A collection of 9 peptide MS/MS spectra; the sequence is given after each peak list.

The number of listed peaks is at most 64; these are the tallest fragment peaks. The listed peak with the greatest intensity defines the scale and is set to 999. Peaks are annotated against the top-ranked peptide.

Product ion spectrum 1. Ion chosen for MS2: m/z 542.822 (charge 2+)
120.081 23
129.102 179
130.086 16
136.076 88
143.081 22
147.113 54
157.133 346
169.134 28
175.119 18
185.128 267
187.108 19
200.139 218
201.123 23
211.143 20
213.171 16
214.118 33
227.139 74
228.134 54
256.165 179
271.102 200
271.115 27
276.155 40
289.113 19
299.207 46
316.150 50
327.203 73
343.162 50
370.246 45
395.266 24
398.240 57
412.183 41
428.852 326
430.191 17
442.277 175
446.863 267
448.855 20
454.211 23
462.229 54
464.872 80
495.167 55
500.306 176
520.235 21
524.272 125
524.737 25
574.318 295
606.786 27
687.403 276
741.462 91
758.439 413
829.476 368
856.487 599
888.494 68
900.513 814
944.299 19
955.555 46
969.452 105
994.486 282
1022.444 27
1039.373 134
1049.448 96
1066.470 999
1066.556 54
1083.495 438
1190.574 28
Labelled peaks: y1 +K at 147.113; y2 +E at 276.155; y5 +GQI at 574.318; y6 +L at 687.403; y7 +A at 758.439; y8 +A at 829.476; y9 +A at 900.513; b2 +AL at 185.128; b3 +A at 256.165; b4 +A at 327.203; b5 +A at 398.240; y1-H2O at 129.102; y1-NH3 at 130.086; a2 at 157.133; a4 at 299.207; a5 at 370.246; internal-AAA at 214.118
Putative peptide: ALAAALGQIEK
Est. probability: 0.99
Other contenders: none close

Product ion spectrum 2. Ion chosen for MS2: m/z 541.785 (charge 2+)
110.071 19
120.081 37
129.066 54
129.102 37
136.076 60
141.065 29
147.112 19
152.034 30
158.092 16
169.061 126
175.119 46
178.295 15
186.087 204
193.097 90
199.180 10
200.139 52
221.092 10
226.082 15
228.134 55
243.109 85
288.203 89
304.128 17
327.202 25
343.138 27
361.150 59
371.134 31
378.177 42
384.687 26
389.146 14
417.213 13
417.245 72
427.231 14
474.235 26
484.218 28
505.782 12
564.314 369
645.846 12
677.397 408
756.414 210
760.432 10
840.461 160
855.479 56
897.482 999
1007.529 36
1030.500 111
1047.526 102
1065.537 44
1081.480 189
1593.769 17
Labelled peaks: y1 +R at 175.119; y2 +L at 288.203; y3 +E at 417.245; y4 +F at 564.314; y5 +L at 677.397; y6 +Y at 840.461; y7 +G at 897.482; b2 +GQ at 186.087; b3 +G at 243.109; y8-H2O at 1007.529; b2-NH3 at 169.061; b3-NH3 at 226.082; b4-NH3 at 389.146; a2 at 158.092; internal-GY-CO at 193.097; internal-GY at 221.092; Imm-F at 120.081; Imm-Y at 136.076
Putative peptide: GQGYLFELR
Est. probability: 0.99
Other contenders: none close

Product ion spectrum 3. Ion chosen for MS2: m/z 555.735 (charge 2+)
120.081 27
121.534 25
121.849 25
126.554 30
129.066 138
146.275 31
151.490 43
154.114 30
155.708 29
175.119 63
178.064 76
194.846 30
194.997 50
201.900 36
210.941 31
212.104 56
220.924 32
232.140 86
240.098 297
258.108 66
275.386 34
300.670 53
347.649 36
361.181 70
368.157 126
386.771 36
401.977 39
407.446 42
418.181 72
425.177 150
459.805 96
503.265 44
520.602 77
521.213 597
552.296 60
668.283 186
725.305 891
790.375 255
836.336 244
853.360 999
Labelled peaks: y1 +R at 175.119; y2 +G at 232.140; y3 +E at 361.181; y4 +C(cam) at 521.213; y5 +F at 668.283; y6 +G at 725.305; y7 +Q at 853.360; b2 +EQ at 258.108; y7-NH3 at 836.336; y7-H2O²⁺ at 418.181; b2-H2O at 240.098; b3-H2O at 368.157; b4-H2O at 425.177; Imm-F at 120.081
Putative peptide: EQQGFC(cam)EGR
Est. probability: 0.99
Other contenders: none close

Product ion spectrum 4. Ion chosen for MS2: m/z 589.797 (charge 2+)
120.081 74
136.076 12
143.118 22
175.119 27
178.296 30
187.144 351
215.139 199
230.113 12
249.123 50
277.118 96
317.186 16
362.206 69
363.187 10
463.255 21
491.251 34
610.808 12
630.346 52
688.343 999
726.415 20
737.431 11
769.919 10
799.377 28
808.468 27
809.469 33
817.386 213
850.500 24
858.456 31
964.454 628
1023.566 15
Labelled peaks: y1 +R at 175.119; y6 at 688.343; y7 +E at 817.386; y8 +F at 964.454; b2 +TL at 215.139; b3 +F at 362.206; b4 +E at 491.251; y7-H2O at 799.377; a2 at 187.144; a4 at 463.255; internal-FE-CO at 249.123; internal-FE at 277.118; Imm-F at 120.081
Putative peptide: TLFEPGEMVR
Est. probability: 0.90
Other contenders: none close

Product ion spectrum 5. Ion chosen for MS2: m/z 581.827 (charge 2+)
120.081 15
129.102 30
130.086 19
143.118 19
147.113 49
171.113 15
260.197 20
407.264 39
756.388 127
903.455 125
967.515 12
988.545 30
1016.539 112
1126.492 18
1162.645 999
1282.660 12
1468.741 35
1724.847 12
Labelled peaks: y1 +K at 147.113; y2 +L at 260.197; y3 +F at 407.264; b6 at 756.388; b7 +F at 903.455; b8 +L at 1016.539; y1-H2O at 129.102; y1-NH3 at 130.086; a8 at 988.545; precursor at 1162.645; Imm-F at 120.081
Putative peptide: LREELDFLK
Est. probability: 0.90
Other contenders: none close

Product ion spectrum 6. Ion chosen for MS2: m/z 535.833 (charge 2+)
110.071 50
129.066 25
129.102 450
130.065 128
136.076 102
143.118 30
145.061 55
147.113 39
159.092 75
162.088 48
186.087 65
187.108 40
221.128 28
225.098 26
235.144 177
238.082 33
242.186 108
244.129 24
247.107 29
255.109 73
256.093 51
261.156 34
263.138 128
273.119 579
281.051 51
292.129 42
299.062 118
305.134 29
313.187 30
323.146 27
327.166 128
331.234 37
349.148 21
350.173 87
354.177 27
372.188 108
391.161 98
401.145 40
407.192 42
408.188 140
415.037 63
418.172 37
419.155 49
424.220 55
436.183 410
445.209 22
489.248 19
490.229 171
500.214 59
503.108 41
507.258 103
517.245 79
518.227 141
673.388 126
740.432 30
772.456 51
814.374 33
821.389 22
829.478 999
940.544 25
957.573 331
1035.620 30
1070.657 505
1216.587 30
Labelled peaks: y1 +K at 147.113; y3 +LA at 331.234; y6 +LND at 673.388; y7 +V at 772.456; y8 +G at 829.478; y9 +K at 957.573; b2 +LK at 242.186; b7 at 740.432; y1-H2O at 129.102; y9-NH3 at 940.544; precursor at 1070.657
Putative peptide: LKGVLNDLAK
Est. probability: 0.99
Other contenders: none close

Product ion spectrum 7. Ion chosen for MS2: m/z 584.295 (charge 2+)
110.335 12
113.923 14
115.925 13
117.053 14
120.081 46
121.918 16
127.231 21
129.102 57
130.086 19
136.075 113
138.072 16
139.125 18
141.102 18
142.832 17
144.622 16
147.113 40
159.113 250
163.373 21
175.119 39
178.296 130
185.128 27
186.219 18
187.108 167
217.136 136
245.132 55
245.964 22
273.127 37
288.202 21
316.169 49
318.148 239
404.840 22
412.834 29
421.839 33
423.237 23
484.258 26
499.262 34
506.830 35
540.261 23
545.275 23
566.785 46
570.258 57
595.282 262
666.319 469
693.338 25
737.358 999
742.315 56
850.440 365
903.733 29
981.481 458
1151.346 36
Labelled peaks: y1 +R at 175.119; y3 +TF at 423.237; y5 +GD at 595.282; y6 +A at 666.319; y7 +A at 737.358; y8 +L at 850.440; y9 +M at 981.481; b2 +SV at 187.108; b3 +M at 318.148; b5-H2O at 484.258; a2 at 159.113; internal-LA at 185.128; internal-ML-CO at 217.136; internal-ML at 245.132; internal-MLA at 316.169; Imm-F at 120.081
Putative peptide: SVMLAAGDTFR
Est. probability: 0.99
Other contenders: none close

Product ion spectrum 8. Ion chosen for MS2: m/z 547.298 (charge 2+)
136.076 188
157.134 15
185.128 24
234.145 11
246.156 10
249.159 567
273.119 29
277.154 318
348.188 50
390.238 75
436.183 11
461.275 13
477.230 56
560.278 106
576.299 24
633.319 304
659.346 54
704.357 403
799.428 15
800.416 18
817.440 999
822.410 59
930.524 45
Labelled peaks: y5 at 633.319; y6 +A at 704.357; y7 +L at 817.440; y8 +L at 930.524; b2 +YL at 277.154; b3 +L at 390.238; b4 +A at 461.275; y7-H2O at 799.428; y7-NH3 at 800.416; b6-H2O at 659.346; a2 at 249.159; internal-LA-CO at 157.134; internal-LA at 185.128; Imm-Y at 136.076
Putative peptide: YLLATDEIR
Est. probability: 0.99
Other contenders: none close

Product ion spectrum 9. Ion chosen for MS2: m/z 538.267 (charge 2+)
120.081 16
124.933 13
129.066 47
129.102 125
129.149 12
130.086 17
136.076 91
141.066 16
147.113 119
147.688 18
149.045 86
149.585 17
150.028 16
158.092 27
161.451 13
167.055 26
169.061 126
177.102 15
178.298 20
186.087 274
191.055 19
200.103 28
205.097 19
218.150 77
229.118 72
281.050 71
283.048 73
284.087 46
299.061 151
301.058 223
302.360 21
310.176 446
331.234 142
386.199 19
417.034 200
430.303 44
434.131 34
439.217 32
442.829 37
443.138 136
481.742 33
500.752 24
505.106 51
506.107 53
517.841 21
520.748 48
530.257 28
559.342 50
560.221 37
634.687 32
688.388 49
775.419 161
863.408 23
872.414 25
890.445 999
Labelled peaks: y1 +K at 147.113; y2 +A at 218.150; y3 +I at 331.234; y4 +V at 430.303; y5 +E at 559.342; y6 +E at 688.388; y7 +S at 775.419; y8 +D at 890.445; b2 +GQ at 186.087; y1-H2O at 129.102; y1-NH3 at 130.086; y9-H2O²⁺ at 500.752; b2-NH3 at 169.061; b3-NH3 at 284.087; a2 at 158.092; internal-EV at 229.118
Putative peptide: GQDSEEVIAK
Est. probability: 0.99
Other contenders: none close

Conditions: The proteins were cleaved with trypsin. The measurements were made on Orbitrap Fusion Lumos. Fragment m/z values are singly charged equivalents where a charge could be assigned, and as recorded otherwise.